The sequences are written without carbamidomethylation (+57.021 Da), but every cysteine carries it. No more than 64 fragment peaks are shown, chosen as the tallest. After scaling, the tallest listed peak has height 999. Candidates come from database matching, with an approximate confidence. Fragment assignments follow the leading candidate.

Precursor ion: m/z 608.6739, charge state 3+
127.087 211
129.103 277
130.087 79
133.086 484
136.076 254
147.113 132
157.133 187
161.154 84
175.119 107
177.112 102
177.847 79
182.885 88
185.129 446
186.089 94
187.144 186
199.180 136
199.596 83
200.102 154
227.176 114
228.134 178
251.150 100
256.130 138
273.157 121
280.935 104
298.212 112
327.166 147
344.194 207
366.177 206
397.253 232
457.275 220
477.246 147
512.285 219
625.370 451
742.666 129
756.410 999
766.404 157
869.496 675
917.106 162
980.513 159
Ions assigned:
* 869.496 = y7
* 625.370 = y5
* 185.129 = int. AL
* 129.103 = y1-18
* 397.253 = y3
* 457.275 = b4
* 512.285 = y4
* 344.194 = b3
* 366.177 = int. LDH
* 157.133 = int. AL-28
* 200.102 = int. AQ
* 327.166 = b3-17
* 256.130 = b2-17
* 199.180 = int. LL-28
* 147.113 = y1
* 273.157 = b2
* 227.176 = int. LL
* 298.212 = int. ALL
* 251.150 = int. HL
* 130.087 = y1-17
Likeliest peptide: [Carbamyl]-TKALLADAQLMLDHLK (near certain)
Elemental formula: C80H138N22O24S
Intensity explained: 53%
Cleavages seen: 8 of 15
Species: Homo sapiens
Stretches of unproven order: T1-K2, L5-Q9, L10-M11, H14-L15

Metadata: Sampled organism(s): Homo sapiens. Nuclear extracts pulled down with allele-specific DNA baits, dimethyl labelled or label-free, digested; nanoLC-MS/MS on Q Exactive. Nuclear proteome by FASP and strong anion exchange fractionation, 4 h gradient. Recorded for this sample: strain: LoVo. Digestion: trypsin. Precursor fragmentation: HCD.